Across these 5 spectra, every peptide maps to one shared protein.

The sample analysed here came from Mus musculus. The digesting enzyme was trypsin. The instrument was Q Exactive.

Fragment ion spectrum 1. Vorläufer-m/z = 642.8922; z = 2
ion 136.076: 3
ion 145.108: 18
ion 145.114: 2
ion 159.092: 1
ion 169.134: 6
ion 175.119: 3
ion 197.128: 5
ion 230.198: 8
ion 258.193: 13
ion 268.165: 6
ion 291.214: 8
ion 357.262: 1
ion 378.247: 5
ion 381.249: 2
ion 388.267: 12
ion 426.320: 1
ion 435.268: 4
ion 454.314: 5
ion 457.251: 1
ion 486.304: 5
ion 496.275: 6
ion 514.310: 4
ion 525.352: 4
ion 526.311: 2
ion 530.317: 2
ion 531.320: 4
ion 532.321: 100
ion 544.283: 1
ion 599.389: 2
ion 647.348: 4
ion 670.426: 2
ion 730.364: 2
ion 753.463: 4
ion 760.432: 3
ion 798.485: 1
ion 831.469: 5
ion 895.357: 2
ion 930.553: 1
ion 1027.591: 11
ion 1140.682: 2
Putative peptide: [iTRAQ4plex]-LPVALDPGSK[iTRAQ4plex]
Assignment confidence: 0.99
Fragment ions:
145.108 → cleaved tag
169.134 → int PV-CO
197.128 → int PV
230.198 → a1
258.193 → b1
268.165 → int PVA
291.214 → y1
378.247 → y2
381.249 → int PVAL
426.320 → a3
435.268 → y3
454.314 → b3
496.275 → int PVALD
514.310 → y4-H2O
525.352 → b4
532.321 → y4
647.348 → y5
753.463 → b6
760.432 → y6
831.469 → y7
1027.591 → y9

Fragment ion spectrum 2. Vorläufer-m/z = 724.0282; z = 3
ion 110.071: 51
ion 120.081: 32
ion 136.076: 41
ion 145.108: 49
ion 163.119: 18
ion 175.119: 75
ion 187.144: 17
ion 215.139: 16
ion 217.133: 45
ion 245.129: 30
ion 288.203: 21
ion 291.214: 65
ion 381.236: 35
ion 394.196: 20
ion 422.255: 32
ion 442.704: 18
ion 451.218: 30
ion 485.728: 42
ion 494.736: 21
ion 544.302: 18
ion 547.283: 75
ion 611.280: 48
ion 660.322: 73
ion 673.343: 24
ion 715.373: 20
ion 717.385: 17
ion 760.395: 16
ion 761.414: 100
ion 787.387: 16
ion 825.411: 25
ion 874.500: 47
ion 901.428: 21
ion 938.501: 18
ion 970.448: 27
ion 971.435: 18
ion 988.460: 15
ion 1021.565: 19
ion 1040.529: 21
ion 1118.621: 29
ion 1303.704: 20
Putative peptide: [iTRAQ4plex]-VHYENNSPFLTITSM[Oxidation]TR
Assignment confidence: 0.99
Fragment ions:
110.071 → H immonium
120.081 → F immonium
136.076 → Y immonium
145.108 → cleaved tag
175.119 → y1
187.144 → int LT-CO
215.139 → int LT
217.133 → int PF-CO
245.129 → int PF
381.236 → b2
394.196 → b5 2+
442.704 → b6-NH3 2+
451.218 → b6 2+
485.728 → b7-H2O 2+
494.736 → b7 2+
544.302 → b3
547.283 → y5-CH4SO
611.280 → y5
673.343 → b4
761.414 → y7-CH4SO
787.387 → b5
825.411 → y7
874.500 → y8-CH4SO
901.428 → b6
938.501 → y8
970.448 → b7-H2O
971.435 → b7-NH3
988.460 → b7
1021.565 → y9-CH4SO
1118.621 → y10-CH4SO

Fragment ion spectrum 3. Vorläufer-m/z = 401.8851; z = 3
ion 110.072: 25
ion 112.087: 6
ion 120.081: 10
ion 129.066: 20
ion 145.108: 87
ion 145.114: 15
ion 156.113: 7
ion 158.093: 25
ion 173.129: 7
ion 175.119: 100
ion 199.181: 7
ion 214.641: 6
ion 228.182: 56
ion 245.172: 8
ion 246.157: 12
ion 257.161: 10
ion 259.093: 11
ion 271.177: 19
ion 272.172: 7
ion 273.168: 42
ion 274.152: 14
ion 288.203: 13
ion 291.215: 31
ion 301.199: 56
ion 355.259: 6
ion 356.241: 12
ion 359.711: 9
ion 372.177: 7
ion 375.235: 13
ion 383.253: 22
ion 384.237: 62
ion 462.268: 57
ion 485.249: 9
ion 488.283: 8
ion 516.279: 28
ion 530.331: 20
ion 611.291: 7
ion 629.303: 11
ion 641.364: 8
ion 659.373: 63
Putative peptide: [iTRAQ4plex]-QPDSGISSIR
Assignment confidence: 0.99
Fragment ions:
112.087 → R-NH3 immonium
145.108 → cleaved tag
158.093 → y1-NH3
175.119 → y1
245.172 → a1
271.177 → y2-NH3
273.168 → b1
288.203 → y2
375.235 → y3
462.268 → y4
485.249 → b3
611.291 → b5-H2O
629.303 → b5

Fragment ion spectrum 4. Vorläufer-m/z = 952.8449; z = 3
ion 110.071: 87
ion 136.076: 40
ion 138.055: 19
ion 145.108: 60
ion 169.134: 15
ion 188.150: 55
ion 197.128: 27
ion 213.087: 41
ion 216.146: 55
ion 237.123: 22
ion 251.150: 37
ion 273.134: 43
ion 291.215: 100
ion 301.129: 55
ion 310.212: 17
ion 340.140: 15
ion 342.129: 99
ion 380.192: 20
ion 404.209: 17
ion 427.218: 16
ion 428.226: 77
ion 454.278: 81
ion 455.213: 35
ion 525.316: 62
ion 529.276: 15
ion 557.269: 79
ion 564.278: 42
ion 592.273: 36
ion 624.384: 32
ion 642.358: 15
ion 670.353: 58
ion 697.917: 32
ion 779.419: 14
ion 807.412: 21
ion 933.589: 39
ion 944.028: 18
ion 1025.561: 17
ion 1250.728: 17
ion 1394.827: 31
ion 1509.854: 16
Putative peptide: [iTRAQ4plex]-APDELHYTYLDTFGRPVIVAYK[iTRAQ4plex]
Assignment confidence: 0.99
Fragment ions:
110.071 → H immonium
136.076 → Y immonium
145.108 → cleaved tag
169.134 → int PV-CO
188.150 → a1
197.128 → int PV
213.087 → int PD
216.146 → b1
251.150 → int LH
273.134 → int HY-CO
291.215 → y1
301.129 → int HY
310.212 → int PVI
342.129 → int PDE
380.192 → int ELH
404.209 → b6 2+
428.226 → b3
454.278 → y2
455.213 → int PDEL
525.316 → y3
529.276 → a4
557.269 → b4
592.273 → int PDELH
624.384 → y4
642.358 → a5
670.353 → b5
697.917 → y11 2+
779.419 → a6
807.412 → b6
933.589 → y7
944.028 → y15 2+
1025.561 → y16 2+
1394.827 → y11
1509.854 → y12

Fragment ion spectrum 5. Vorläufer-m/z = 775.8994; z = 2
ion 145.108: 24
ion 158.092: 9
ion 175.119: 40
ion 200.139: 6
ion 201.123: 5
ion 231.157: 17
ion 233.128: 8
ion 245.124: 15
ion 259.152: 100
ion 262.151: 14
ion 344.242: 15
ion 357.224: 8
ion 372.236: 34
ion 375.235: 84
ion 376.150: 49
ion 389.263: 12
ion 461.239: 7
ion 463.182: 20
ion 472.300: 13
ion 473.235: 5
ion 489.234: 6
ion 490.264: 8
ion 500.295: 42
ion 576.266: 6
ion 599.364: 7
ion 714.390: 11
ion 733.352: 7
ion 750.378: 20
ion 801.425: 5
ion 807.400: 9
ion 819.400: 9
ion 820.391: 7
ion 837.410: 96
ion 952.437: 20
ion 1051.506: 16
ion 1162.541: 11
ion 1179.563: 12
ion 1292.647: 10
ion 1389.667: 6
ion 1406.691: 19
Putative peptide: [iTRAQ4plex]-NIQVDSPYDISR
Assignment confidence: 0.99
Fragment ions:
145.108 → cleaved tag
158.092 → y1-NH3
175.119 → y1
201.123 → int IS
231.157 → a1
245.124 → y2-NH3
259.152 → b1
262.151 → y2
344.242 → a2
357.224 → y3-H2O
372.236 → b2
375.235 → y3
376.150 → int PYD
463.182 → int DSPY
472.300 → a3
473.235 → y4-NH3
489.234 → int PYDI
490.264 → y4
500.295 → b3
576.266 → int PYDIS
599.364 → b4
714.390 → b5
733.352 → y6-NH3
750.378 → y6
801.425 → b6
819.400 → y7-H2O
820.391 → y7-NH3
837.410 → y7
952.437 → y8
1051.506 → y9
1162.541 → y10-NH3
1179.563 → y10
1292.647 → y11

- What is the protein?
  Dolichyl-diphosphooligosaccharide--protein glycosyltransferase subunit 1 (Rpn1, Q91YQ5).

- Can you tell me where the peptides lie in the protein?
  LPVALDPGSK (118-127), VHYENNSPFLTITSMTR (217-233), QPDSGISSIR (270-279), NIQVDSPYDISR (381-392), APDELHYTYLDTFGRPVIVAYK (393-414).

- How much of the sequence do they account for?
  71 of 608 residues; coverage 12%.